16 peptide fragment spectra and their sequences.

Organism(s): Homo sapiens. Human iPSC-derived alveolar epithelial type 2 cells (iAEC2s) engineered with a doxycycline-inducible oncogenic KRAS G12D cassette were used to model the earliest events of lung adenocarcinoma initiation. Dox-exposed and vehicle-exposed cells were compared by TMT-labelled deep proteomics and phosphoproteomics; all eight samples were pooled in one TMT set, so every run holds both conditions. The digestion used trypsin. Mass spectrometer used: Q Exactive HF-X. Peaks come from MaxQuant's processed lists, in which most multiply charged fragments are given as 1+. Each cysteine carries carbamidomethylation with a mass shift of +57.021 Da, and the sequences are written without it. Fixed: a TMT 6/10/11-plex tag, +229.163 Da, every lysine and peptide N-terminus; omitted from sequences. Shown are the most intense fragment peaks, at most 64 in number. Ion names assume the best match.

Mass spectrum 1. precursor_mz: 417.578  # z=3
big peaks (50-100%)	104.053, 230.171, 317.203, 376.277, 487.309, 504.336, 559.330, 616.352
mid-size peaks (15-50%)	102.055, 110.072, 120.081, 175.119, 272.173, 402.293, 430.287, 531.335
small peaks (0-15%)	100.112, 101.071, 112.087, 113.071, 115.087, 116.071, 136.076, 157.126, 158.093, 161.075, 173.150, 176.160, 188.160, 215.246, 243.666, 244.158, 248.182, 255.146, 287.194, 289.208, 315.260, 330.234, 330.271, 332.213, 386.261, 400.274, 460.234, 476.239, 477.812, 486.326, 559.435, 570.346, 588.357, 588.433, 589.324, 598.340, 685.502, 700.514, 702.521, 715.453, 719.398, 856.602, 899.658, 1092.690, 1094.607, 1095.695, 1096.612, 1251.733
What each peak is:
y1+ +K	376.277
y2+ +Q	504.336
b1+ +S	317.203
b2+ +L	430.287
b3+ +E	559.330
b4+ +G	616.352
y2-H2O+	486.326
y2-NH3+	487.309
y2-NH3++	244.158
b4-H2O+	598.340
a1+	289.208
a2+	402.293
a3+	531.335
a4+	588.357
Imm-Q	101.071
Imm-E	102.055
Imm-M	104.053
intact tag	230.171
Proposed peptides:
1) SLEGMQK (99%)
Matched intensity: 66%
Backbone bonds with an ion: 6 of 6
Observed mass: 1249.712 Da

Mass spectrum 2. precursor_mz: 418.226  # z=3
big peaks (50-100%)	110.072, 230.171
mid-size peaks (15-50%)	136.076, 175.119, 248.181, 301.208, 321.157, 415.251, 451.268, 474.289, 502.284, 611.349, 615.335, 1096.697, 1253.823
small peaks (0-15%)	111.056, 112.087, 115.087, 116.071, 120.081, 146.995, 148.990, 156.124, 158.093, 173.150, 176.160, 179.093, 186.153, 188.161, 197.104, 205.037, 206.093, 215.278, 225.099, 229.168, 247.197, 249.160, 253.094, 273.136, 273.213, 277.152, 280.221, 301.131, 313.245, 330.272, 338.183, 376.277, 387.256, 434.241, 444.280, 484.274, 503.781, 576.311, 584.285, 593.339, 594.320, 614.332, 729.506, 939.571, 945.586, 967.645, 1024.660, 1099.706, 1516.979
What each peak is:
y1+ +R	175.119
y2+ +Y	338.183
y3+ +L	451.268
y4+ +Y	614.332
b1+ +A	301.208
b2+ +N	415.251
b3+ +S	502.284
y1-NH3+	158.093
y2-NH3+	321.157
y3-NH3+	434.241
b3-H2O+	484.274
a1+	273.213
a2+	387.256
a3+	474.289
SH-CO internal	197.104
SH internal	225.099
HY-CO internal	273.136
HY internal	301.131
Imm-H	110.072
Imm-R-NH3	112.087
Imm-Y	136.076
intact tag	230.171
Proposed peptides:
1) ANSHYLYR (99%)
Matched intensity: 62%
Backbone bonds with an ion: 7 of 7
Observed mass: 1251.656 Da

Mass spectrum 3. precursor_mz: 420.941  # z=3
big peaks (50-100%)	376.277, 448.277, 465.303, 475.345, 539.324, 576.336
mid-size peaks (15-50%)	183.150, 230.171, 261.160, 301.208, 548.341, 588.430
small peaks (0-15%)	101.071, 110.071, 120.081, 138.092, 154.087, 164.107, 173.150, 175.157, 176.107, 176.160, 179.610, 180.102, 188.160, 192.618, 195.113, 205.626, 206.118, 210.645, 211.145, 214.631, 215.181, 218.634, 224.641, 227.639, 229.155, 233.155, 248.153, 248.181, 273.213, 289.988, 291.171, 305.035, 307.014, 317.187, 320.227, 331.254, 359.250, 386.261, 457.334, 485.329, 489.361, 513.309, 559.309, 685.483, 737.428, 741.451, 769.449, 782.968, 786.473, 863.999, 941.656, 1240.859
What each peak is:
y1+ +K	376.277
y2+ +V	475.345
y3+ +L	588.430
y4+ +P	685.483
b1+ +A	301.208
b2+ +F	448.277
b3+ +Q	576.336
b5+ +PL	786.473
y1-NH3+	359.250
y2-H2O+	457.334
b3-NH3+	559.309
b5-NH3+	769.449
a1+	273.213
a3+	548.341
PL-CO internal	183.150
PL internal	211.145
Imm-Q	101.071
Imm-F	120.081
intact tag	230.171
Proposed peptides:
1) AFQPLVK (99%)
Matched intensity: 67%
Backbone bonds with an ion: 6 of 6
Observed mass: 1259.801 Da

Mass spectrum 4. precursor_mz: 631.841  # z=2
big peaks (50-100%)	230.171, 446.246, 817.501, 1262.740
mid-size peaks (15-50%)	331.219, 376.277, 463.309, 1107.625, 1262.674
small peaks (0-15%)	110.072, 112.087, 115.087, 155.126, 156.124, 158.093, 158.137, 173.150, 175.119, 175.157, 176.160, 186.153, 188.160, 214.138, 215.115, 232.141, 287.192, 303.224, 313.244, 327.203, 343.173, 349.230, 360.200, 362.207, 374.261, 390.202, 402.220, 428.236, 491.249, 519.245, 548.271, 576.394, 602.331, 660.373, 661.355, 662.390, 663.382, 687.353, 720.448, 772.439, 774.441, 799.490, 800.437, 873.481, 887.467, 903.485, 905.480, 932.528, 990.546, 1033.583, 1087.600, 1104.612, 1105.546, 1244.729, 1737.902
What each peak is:
y1+ +R	175.119
y2+ +G	232.141
y3+ +Q	360.200
y5+ +LE	602.331
y7+ +GI	772.439
y8+ +T	873.481
b1+ +C	390.202
b2+ +T	491.249
b3+ +G	548.271
b4+ +I	661.355
b5+ +L	774.441
b6+ +E	903.485
y1-NH3+	158.093
y2-NH3+	215.115
y3-NH3+	343.173
y8-H2O++	428.236
a1+	362.207
p+	1262.674
Imm-R-NH3	112.087
intact tag	230.171
Proposed peptides:
1) CTGILEQGR (90%)
Matched intensity: 27%
Backbone bonds with an ion: 8 of 8
Observed mass: 1261.667 Da

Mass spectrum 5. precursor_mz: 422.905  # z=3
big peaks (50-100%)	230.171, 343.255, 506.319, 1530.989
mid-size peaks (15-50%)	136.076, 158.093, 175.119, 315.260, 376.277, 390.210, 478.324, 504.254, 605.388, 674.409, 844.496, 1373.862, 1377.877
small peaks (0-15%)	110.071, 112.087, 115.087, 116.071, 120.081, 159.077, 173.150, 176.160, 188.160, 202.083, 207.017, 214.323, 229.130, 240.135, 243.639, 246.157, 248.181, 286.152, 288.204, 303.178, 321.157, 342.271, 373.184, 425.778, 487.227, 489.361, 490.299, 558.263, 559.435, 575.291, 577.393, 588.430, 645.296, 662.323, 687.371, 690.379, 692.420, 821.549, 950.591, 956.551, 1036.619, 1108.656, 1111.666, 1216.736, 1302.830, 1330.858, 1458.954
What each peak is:
y1+ +R	175.119
y2+ +A	246.157
y3+ +G	303.178
y4+ +S	390.210
y5+ +N	504.254
y6+ +A	575.291
y7+ +S	662.323
b1+ +I	343.255
b2+ +Y	506.319
b3+ +V	605.388
b4+ +S	692.420
y1-NH3+	158.093
y2-NH3+	229.130
y3-NH3+	286.152
y4-NH3+	373.184
y5-NH3+	487.227
y6-NH3+	558.263
y7-NH3+	645.296
b4-H2O+	674.409
a1+	315.260
a2+	478.324
a3+	577.393
SA internal	159.077
NS internal	202.083
Imm-R-NH3	112.087
Imm-Y	136.076
intact tag	230.171
Proposed peptides:
1) IYVSANSGAR (99%)
Matched intensity: 63%
Backbone bonds with an ion: 9 of 9
Observed mass: 1265.693 Da

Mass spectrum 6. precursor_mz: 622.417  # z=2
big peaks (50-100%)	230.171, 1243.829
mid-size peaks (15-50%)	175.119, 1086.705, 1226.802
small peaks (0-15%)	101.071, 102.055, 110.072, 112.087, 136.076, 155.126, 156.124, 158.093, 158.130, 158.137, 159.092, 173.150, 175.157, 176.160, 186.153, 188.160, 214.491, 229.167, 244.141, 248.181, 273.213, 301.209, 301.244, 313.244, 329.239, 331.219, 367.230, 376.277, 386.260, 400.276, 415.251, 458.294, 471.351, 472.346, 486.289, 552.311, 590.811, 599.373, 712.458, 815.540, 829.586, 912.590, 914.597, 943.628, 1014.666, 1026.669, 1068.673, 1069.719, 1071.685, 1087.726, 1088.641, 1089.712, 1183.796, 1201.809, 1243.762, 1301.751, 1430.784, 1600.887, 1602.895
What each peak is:
y1+ +R	175.119
y5+	829.586
y6+ +N	943.628
b1+ +A	301.209
b2+ +N	415.251
b3+ +A	486.289
b4+ +L	599.373
b5+ +I	712.458
b6+ +K	1069.719
y1-NH3+	158.093
a1+	273.213
a3+	458.294
p+	1243.829
Imm-R-NH3	112.087
intact tag	230.171
Proposed peptides:
1) ANALIKR (90%)
Matched intensity: 49%
Backbone bonds with an ion: 6 of 6
Observed mass: 1242.819 Da

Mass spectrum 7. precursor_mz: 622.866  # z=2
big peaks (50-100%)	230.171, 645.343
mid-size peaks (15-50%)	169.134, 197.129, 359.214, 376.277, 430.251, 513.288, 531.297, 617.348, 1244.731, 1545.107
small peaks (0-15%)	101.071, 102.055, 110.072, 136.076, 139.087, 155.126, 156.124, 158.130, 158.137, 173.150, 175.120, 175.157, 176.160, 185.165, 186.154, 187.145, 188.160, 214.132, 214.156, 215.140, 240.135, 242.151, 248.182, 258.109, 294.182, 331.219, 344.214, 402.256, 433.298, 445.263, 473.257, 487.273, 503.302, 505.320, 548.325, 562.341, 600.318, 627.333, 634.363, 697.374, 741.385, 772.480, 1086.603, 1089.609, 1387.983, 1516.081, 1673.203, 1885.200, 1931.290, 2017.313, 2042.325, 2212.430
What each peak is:
y1+ +K	376.277
y2+ +G	433.298
y3+ +E	562.341
y5+ +PI	772.480
b1+ +N	344.214
b2+ +E	473.257
a2+	445.263
p+	1244.731
Imm-E	102.055
intact tag	230.171
Proposed peptides:
1) NEPIEGK (90%)
Matched intensity: 26%
Backbone bonds with an ion: 5 of 6
Observed mass: 1243.717 Da

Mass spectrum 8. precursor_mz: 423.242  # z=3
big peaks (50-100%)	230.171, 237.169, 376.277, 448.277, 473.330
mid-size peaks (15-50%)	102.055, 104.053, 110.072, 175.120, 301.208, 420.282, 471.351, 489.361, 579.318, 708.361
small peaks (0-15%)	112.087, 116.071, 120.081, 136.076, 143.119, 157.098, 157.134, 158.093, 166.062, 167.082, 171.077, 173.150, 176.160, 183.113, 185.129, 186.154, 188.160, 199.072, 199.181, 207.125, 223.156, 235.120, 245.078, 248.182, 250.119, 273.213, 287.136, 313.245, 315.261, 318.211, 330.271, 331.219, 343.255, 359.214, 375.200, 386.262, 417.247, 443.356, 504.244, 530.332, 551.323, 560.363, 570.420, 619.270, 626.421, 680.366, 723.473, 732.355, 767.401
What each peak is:
y1+ +K	376.277
y2+ +P	473.330
y2++	237.169
y3+ +S	560.363
b1+ +A	301.208
b2+ +F	448.277
b3+ +M	579.318
b4+ +E	708.361
a1+	273.213
a2+	420.282
a3+	551.323
a4+	680.366
Imm-E	102.055
Imm-M	104.053
Imm-F	120.081
intact tag	230.171
Proposed peptides:
1) AFMESPK (99%)
Matched intensity: 71%
Backbone bonds with an ion: 6 of 6
Observed mass: 1266.704 Da

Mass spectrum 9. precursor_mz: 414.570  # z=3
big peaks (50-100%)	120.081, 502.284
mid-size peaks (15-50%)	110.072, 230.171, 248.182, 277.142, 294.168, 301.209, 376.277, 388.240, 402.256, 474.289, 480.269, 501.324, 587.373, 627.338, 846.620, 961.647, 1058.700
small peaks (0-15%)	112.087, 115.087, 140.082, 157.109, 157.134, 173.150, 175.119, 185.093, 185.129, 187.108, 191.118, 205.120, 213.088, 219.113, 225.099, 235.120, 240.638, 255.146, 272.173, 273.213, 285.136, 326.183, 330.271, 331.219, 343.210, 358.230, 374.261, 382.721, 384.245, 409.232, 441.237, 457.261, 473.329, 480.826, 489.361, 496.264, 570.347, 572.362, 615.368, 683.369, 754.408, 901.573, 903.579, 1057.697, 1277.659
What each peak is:
y2+ +PA	187.108
y3+ +R	343.210
y4+ +H	480.269
y4++	240.638
y5+ +F	627.338
b1+ +T	331.219
b2+ +G	388.240
b3+ +N	502.284
b4+ +L	615.368
y3-NH3+	326.183
a3+	474.289
a4+	587.373
FHR internal	441.237
Imm-H	110.072
Imm-R-NH3	112.087
Imm-F	120.081
intact tag	230.171
Proposed peptides:
1) TGNLFHRPA (99%)
Matched intensity: 45%
Backbone bonds with an ion: 7 of 8
Observed mass: 1240.688 Da

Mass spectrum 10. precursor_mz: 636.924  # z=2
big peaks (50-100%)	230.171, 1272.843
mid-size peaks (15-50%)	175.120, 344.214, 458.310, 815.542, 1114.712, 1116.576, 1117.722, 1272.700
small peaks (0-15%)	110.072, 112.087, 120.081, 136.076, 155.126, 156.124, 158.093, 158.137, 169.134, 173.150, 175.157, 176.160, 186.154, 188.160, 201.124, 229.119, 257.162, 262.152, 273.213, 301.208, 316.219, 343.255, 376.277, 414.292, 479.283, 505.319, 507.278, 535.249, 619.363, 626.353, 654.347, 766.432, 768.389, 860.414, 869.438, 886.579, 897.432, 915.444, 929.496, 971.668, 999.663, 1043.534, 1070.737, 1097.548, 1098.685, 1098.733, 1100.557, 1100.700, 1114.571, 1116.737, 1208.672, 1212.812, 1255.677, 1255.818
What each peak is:
y1+ +R	175.120
y4+ +ALV	458.310
b1+ +L	343.255
b3+ +KD	815.542
b4+ +A	886.579
b5+ +L	999.663
b6+ +V	1098.733
y1-NH3+	158.093
y2-NH3+	257.162
a5+	971.668
a6+	1070.737
p+	1272.843
Imm-R-NH3	112.087
intact tag	230.171
Proposed peptides:
1) LKDALVR (95%)
Matched intensity: 48%
Backbone bonds with an ion: 5 of 6
Observed mass: 1271.833 Da

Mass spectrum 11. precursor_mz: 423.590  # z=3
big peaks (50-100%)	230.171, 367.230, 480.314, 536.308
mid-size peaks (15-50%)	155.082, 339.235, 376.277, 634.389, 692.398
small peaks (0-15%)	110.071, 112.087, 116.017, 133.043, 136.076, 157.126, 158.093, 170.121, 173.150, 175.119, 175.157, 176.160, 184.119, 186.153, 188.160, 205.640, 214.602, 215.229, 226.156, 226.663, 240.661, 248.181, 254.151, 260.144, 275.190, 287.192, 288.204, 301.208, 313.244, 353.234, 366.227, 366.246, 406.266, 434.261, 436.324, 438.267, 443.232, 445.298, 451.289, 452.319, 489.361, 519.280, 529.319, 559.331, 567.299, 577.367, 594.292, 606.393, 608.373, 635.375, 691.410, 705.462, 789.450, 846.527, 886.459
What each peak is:
y1+ +K	376.277
y2+ +C	536.308
y3+ +V	635.375
y4+ +G	692.398
y5+ +P	789.450
b1+ +H	367.230
b1++	184.119
b2+ +L	480.314
b2++	240.661
b3+ +P	577.367
b4+ +G	634.389
y2-NH3+	519.280
y2-NH3++	260.144
a1+	339.235
a2+	452.319
a4+	606.393
PG internal	155.082
PGV internal	254.151
Imm-H	110.071
Imm-C(cam)	133.043
intact tag	230.171
Proposed peptides:
1) HLPGVCK (99%)
Matched intensity: 79%
Backbone bonds with an ion: 6 of 6
Observed mass: 1267.748 Da

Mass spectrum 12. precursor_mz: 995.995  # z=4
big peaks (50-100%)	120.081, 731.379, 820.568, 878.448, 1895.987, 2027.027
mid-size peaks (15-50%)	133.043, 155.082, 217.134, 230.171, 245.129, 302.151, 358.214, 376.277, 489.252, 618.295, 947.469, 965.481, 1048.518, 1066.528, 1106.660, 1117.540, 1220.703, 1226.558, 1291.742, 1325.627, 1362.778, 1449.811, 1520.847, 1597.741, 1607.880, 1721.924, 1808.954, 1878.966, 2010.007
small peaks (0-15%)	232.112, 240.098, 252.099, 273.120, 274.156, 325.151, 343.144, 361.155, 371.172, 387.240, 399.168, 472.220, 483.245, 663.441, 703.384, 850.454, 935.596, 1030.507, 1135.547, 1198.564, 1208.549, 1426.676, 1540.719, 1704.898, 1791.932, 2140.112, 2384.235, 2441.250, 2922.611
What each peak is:
y1+ +K	376.277
y3+ +SK	820.568
y4+ +D	935.596
y6+ +GN	1106.660
y7+ +N	1220.703
y8+ +A	1291.742
y9+ +A	1362.778
y10+ +S	1449.811
y11+ +A	1520.847
y12+ +S	1607.880
y13+ +N	1721.924
y14+ +S	1808.954
y15+ +S	1895.987
y16+ +M	2027.027
y17+ +I	2140.112
y19+ +PF	2384.235
y20+ +G	2441.250
b3+ +GSD	489.252
b4+ +E	618.295
b5+ +L	731.379
b6+ +F	878.448
b7+ +S	965.481
b8+ +T	1066.528
b9+ +C	1226.558
b10+ +V	1325.627
b11+ +T	1426.676
b12+ +N	1540.719
b13+ +G	1597.741
y13-NH3+	1704.898
y14-NH3+	1791.932
y15-NH3+	1878.966
y16-NH3+	2010.007
b7-H2O+	947.469
b8-H2O+	1048.518
b9-H2O+	1208.549
a5+	703.384
a6+	850.454
a9+	1198.564
GP internal	155.082
PF-CO internal	217.134
PF internal	245.129
TNG internal	273.120
GPF internal	302.151
TCV-H2O internal	343.144
PFI internal	358.214
TCV internal	361.155
Imm-F	120.081
Imm-C(cam)	133.043
intact tag	230.171
Proposed peptides:
1) GSDELFSTCVTNGPFIMSSNSASAANGNDSKK (99%)
Matched intensity: 90%
Backbone bonds with an ion: 26 of 31
Observed mass: 3979.951 Da

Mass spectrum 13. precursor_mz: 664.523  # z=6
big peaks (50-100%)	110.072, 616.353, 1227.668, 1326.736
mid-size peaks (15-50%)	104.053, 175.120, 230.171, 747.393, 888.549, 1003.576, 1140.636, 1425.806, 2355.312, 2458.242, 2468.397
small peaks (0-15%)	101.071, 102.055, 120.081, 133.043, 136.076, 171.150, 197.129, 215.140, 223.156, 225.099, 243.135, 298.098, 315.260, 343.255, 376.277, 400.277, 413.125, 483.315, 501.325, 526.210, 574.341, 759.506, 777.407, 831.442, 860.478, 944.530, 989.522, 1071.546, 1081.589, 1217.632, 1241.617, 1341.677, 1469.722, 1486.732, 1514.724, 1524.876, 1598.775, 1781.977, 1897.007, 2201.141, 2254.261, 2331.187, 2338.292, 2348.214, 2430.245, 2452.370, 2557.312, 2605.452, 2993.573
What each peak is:
y1+ +R	175.120
y4+ +NLK	759.506
y5+ +E	888.549
y6+ +D	1003.576
y7+ +H	1140.636
y8+ +S	1227.668
y9+ +V	1326.736
y10+ +V	1425.806
y11+ +V	1524.876
y13+ +EQ	1781.977
y14+ +D	1897.007
y15+ +K	2254.261
y16+ +T	2355.312
y17+ +I	2468.397
y18+ +H	2605.452
y21+ +LDC	2993.573
b1+ +I	343.255
b2+ +G	400.277
b3+ +T	501.325
b4+ +D	616.353
b5+ +M	747.393
b6+ +L	860.478
b7+ +E	989.522
b9+ +LD	1217.632
b11+ +CH	1514.724
b15+	2201.141
b16+++ +E	777.407
b17+ +Q	2458.242
b18+ +V	2557.312
y16-NH3+	2338.292
b3-H2O+	483.315
a1+	315.260
a11+	1486.732
a17+	2430.245
IT-H2O internal	197.129
IT internal	215.140
SH internal	225.099
LE internal	243.135
CH internal	298.098
DCH internal	413.125
LDCH internal	526.210
TKD internal	574.341
Imm-Q	101.071
Imm-E	102.055
Imm-M	104.053
Imm-H	110.072
Imm-C(cam)	133.043
intact tag	230.171
Proposed peptides:
1) IGTDMLELDCHITKDEQVVVSHDENLKR (99%)
Matched intensity: 89%
Backbone bonds with an ion: 24 of 27
Observed mass: 3981.094 Da

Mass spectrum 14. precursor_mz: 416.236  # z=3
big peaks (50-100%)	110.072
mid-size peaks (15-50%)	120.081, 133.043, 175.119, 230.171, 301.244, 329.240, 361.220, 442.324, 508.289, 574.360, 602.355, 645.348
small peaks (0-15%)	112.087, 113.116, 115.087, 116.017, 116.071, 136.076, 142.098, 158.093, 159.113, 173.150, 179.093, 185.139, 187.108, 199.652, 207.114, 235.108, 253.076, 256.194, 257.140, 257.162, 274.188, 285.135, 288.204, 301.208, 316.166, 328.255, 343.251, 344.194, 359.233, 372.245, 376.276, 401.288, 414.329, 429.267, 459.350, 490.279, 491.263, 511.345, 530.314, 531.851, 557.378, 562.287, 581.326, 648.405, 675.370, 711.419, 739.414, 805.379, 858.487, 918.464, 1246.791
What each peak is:
y1+ +R	175.119
y2+ +V	274.188
y3+ +S	361.220
y4+ +F	508.289
y5+ +H	645.348
y6+ +C	805.379
y7+ +L	918.464
b1+ +V	329.240
b2+ +L	442.324
b3+ +C	602.355
b4+ +H	739.414
y1-NH3+	158.093
y2-NH3+	257.162
y3-NH3+	344.194
y4-H2O+	490.279
y4-NH3+	491.263
a1+	301.244
a2+	414.329
a3+	574.360
a4+	711.419
SV-CO internal	159.113
SV internal	187.108
FS-CO internal	207.114
FS internal	235.108
HF-CO internal	257.140
HF internal	285.135
Imm-H	110.072
Imm-R-NH3	112.087
Imm-F	120.081
Imm-C(cam)	133.043
intact tag	230.171
Proposed peptides:
1) VLCHFSVR (99%)
Matched intensity: 83%
Backbone bonds with an ion: 7 of 7
Observed mass: 1245.686 Da

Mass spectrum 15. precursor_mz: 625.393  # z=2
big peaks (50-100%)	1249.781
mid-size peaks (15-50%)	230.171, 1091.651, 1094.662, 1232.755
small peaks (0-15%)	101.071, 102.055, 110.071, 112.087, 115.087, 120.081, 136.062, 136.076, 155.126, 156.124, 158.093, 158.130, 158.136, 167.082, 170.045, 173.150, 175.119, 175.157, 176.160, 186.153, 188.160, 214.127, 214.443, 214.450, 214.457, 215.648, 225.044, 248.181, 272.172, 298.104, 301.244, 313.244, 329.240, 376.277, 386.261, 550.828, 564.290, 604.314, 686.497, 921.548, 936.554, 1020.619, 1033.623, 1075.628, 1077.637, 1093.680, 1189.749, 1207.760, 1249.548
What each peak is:
y1+ +R	175.119
y5+	564.290
y6+ +K	921.548
b1+ +V	329.240
b2+ +K	686.497
y1-NH3+	158.093
a1+	301.244
p+	1249.781
Imm-Q	101.071
Imm-R-NH3	112.087
Imm-F	120.081
intact tag	230.171
Proposed peptides:
1) VKFQGGR (85%)
2) none of these (15%)
Matched intensity: 48%
Backbone bonds with an ion: 3 of 6
Observed mass: 1248.771 Da

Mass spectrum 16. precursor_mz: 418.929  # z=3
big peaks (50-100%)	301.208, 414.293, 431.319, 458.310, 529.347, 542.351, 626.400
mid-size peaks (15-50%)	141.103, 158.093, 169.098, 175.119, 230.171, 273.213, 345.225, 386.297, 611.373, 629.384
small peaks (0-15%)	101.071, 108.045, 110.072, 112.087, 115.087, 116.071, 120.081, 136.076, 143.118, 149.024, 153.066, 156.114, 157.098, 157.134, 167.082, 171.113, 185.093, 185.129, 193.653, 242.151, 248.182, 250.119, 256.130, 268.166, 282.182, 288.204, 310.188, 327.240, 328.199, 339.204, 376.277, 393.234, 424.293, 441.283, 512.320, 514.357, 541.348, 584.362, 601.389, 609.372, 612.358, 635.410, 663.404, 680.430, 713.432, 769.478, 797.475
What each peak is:
y1+ +R	175.119
y2+ +L	288.204
y3+ +G	345.225
y4+ +L	458.310
y5+ +A	529.347
y6+ +P	626.400
y7+ +S	713.432
b1+ +A	301.208
b2+ +L	414.293
b3+ +Q	542.351
b4+ +S	629.384
b6+ +PA	797.475
y1-NH3+	158.093
y3-NH3+	328.199
y4-NH3+	441.283
y5-NH3+	512.320
y6-NH3+	609.372
b4-H2O+	611.373
b4-NH3+	612.358
a1+	273.213
a2+	386.297
a3+	514.357
a4+	601.389
a6+	769.478
PA-CO internal	141.103
LG-CO internal	143.118
SP-CO internal	157.098
AL-CO internal	157.134
SP-H2O internal	167.082
PA internal	169.098
LG internal	171.113
SP internal	185.093
AL internal	185.129
LQ internal	242.151
SPA internal	256.130
PAL internal	282.182
PALG internal	339.204
Imm-Q	101.071
Imm-R-NH3	112.087
intact tag	230.171
Proposed peptides:
1) ALQSPALGLR (99%)
Matched intensity: 84%
Backbone bonds with an ion: 9 of 9
Observed mass: 1253.765 Da